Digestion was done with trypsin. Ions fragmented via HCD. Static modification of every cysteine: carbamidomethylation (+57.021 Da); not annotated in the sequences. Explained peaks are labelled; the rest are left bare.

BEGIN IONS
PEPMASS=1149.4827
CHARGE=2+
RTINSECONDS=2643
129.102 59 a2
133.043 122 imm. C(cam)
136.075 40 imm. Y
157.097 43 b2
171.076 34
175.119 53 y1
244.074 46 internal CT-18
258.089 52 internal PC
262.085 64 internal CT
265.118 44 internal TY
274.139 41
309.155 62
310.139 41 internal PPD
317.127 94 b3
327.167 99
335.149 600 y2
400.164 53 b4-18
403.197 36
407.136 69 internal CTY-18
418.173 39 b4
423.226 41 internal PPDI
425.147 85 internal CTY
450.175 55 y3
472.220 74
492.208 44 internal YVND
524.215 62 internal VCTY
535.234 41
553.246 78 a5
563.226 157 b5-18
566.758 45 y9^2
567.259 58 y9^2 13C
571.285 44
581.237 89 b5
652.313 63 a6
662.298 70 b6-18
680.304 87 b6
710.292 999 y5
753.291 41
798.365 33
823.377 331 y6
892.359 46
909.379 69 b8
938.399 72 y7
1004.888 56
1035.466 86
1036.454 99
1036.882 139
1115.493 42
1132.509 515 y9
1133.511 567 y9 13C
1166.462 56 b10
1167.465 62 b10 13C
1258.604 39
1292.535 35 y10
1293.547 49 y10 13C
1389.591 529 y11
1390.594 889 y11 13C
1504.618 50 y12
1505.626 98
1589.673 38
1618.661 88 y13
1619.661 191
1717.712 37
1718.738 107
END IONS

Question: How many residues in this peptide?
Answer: 19 amino acid residues.

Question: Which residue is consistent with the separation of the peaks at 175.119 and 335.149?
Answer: Observed difference: 160.030. Matching residue: cysteine (C) with carbamidomethylation. Residue mass: 160.031.

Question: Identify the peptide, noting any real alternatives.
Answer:
1. GVCTYVNDPCPPDIPYDCR - 0.99

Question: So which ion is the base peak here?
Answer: The m/z 710.292 peak is y5, meaning the last 5 residues (PYDCR), charge 1+.